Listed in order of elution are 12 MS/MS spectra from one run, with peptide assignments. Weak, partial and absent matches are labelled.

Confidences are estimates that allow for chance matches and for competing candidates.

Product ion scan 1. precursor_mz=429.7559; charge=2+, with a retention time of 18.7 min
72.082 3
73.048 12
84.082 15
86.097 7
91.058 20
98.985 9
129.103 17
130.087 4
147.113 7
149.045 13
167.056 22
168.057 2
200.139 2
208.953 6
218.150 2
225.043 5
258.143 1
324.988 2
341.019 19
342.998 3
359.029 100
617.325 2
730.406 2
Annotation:
129.103 → y1-H2O
84.082 → Imm-K-NH3
86.097 → Imm-L/I
147.113 → y1
130.087 → y1-NH3
730.406 → y6
617.325 → y5
258.143 → y2-NH3
Call: KIDNLQK
Reliability: favoured
Other possibilities: KLNINEK (outside chance)
The fragments do not clearly separate these candidates.

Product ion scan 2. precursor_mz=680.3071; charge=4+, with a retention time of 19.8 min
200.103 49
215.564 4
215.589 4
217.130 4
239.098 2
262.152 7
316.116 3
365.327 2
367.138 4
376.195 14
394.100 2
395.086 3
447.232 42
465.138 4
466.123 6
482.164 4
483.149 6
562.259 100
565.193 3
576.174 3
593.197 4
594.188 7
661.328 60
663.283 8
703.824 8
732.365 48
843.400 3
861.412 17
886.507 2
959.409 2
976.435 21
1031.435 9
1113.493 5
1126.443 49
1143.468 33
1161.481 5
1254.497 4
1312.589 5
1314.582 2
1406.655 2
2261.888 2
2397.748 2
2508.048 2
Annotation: none made
Call: no reliable match

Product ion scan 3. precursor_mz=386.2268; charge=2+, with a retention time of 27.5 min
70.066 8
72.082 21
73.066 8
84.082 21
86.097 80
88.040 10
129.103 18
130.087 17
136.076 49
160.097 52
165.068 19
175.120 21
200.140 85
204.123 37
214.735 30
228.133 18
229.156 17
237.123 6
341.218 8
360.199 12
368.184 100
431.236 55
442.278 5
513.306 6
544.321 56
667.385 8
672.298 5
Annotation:
200.140 → a2
86.097 → Imm-L/I
544.321 → y5
431.236 → y4
175.120 → y1
228.133 → b2
360.199 → y3
341.218 → b3
Call: NLLAGQR
Reliability: favoured
Other possibilities: none in contention

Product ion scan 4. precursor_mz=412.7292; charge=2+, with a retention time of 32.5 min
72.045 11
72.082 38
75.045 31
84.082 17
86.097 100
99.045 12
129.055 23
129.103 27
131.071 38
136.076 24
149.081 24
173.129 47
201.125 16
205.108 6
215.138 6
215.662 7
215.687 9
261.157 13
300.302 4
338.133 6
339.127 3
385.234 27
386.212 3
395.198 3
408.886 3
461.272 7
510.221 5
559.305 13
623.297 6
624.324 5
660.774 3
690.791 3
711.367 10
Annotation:
86.097 → Imm-L/I
173.129 → a2
129.103 → y1-H2O
136.076 → Imm-Y
84.082 → Imm-K-NH3
201.125 → b2
261.157 → y2
711.367 → y6
461.272 → y4
338.133 → int(SYS)
624.324 → y5
Call: LSYSLNK
Reliability: favoured
Other possibilities: none in contention

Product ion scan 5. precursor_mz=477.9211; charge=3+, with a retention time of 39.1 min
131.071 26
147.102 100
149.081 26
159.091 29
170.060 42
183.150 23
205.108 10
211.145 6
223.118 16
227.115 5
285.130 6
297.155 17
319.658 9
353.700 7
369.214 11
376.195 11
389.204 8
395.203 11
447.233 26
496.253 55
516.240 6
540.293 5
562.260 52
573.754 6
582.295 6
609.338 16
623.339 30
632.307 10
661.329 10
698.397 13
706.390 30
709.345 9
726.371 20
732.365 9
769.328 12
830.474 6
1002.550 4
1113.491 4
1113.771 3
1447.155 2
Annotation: none made
Call: no reliable match

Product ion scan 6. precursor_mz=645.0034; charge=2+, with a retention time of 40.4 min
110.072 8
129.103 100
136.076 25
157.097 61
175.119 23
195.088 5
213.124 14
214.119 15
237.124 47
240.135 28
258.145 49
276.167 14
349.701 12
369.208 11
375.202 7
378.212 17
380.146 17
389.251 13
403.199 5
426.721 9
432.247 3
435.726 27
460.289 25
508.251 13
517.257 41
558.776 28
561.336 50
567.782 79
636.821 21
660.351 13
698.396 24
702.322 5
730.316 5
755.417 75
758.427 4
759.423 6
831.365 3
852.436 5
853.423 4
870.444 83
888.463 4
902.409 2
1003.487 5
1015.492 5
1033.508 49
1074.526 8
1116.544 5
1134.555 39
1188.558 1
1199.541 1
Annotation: none made
Call: not identified

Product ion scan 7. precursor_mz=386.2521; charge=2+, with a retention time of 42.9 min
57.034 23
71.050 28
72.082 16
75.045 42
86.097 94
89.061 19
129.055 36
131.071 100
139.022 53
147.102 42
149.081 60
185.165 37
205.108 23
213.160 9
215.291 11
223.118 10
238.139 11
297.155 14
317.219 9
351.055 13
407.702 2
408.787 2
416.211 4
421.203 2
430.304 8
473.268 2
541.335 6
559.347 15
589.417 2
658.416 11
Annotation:
86.097 → Imm-L/I
185.165 → a2
72.082 → Imm-V
559.347 → y5
658.416 → y6
213.160 → b2
317.219 → y3
430.304 → y4
541.335 → y5-H2O
Call: IVEIGLK
Reliability: favoured
Other possibilities: none in contention

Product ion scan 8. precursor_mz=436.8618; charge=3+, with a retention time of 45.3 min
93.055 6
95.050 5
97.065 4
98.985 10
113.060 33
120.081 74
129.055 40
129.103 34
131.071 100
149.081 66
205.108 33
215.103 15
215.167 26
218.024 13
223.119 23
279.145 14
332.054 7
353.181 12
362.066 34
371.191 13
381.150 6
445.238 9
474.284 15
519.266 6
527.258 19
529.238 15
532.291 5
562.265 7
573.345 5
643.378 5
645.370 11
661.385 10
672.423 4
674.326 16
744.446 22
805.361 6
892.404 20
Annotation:
120.081 → Imm-F
129.103 → y1-H2O
892.404 → y8
527.258 → y5
674.326 → y6
215.103 → b2
805.361 → y7
381.150 → int(GGHE)
Call: VDAMSMFGGHEK
Reliability: probable
Other possibilities: none in contention
Error: -0.2 ppm
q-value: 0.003

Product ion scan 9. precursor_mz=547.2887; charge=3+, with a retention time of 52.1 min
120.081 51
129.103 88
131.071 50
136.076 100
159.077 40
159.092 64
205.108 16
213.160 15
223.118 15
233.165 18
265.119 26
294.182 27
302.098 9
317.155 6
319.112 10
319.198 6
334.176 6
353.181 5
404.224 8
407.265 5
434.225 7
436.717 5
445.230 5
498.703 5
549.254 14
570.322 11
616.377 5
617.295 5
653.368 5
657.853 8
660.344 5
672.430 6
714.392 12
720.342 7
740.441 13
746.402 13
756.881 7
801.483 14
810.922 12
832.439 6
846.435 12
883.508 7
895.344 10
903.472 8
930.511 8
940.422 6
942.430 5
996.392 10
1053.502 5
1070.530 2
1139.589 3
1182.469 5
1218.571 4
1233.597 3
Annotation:
136.076 → Imm-Y
129.103 → y1-H2O
120.081 → Imm-F
294.182 → y2
740.441 → y6
570.322 → y4
720.342 → b6-NH3
940.422 → b8-NH3
334.176 → int(YGL)
317.155 → b5-NH3^2
1053.502 → b9-NH3
407.265 → y3
617.295 → b10^2
1233.597 → b10
1070.530 → b9
Call: KSRYDSYGLYIFK
Reliability: uncertain
Other possibilities: none in contention

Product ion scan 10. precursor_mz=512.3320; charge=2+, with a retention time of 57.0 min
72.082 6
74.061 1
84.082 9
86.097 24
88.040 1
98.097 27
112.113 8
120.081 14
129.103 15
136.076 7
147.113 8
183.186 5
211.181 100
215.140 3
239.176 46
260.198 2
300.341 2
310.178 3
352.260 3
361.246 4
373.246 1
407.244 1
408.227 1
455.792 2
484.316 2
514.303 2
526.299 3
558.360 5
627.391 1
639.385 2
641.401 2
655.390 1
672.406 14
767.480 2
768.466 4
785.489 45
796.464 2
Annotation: none made
Call: none found

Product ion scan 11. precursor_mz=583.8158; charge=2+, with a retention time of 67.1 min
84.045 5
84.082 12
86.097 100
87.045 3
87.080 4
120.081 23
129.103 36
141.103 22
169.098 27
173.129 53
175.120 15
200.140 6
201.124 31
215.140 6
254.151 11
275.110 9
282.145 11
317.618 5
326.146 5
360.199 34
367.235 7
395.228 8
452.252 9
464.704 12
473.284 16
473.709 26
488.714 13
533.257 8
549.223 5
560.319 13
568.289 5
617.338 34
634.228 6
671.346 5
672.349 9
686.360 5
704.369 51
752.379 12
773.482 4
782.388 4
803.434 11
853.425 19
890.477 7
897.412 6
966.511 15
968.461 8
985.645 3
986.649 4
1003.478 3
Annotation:
86.097 → Imm-L/I
173.129 → a2
201.124 → b2
120.081 → Imm-F
853.425 → y7
966.511 → y8
175.120 → y1
752.379 → y6
84.045 → Imm-E-H2O
Call: TVITGIEMFR
Reliability: favoured
Other possibilities: none in contention

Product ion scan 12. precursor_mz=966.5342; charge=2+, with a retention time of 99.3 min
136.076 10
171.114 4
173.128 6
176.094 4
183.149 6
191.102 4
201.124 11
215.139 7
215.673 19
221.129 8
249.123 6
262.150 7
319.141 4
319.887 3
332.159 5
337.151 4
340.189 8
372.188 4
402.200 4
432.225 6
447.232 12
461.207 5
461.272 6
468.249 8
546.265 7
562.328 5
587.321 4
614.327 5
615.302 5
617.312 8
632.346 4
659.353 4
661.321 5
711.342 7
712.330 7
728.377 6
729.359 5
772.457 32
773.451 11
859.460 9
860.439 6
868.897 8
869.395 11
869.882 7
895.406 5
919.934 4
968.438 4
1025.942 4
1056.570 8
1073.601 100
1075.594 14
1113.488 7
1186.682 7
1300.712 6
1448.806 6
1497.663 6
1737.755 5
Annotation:
1073.601 → y10
772.457 → y7
201.124 → b2
859.460 → b8
468.249 → b5-NH3
1056.570 → y10-NH3
1186.682 → y11
215.139 → int(LT)
432.225 → int(IGNF)
461.272 → y4
173.128 → a2
728.377 → b7-H2O
1300.712 → y12
614.327 → b6-H2O
729.359 → b7-NH3
562.328 → y5
632.346 → b6
319.141 → int(GNF)
171.114 → int(IG)
372.188 → int(SIGN)
Call: LSIGNFNIPGFPLTSLNK
Reliability: probable
Other possibilities: none in contention
Error: +1.1 ppm
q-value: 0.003

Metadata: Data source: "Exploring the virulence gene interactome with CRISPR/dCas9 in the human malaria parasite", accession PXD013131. Species of origin: Plasmodium falciparum 3D7. Formaldehyde cross-linked ring-stage parasites, nuclear chromatin sonicated, anti-HA immunoprecipitation of dCas9-3HA, on-bead trypsin/LysC digestion, C18 StageTip desalting; nanoLC-MS/MS data-dependent label-free on Q Exactive HF-X. Conditions of this sample: strain: 3D7. Digestion of the proteins employed trypsin. MS instrument: Q Exactive HF-X | fragmentation: HCD.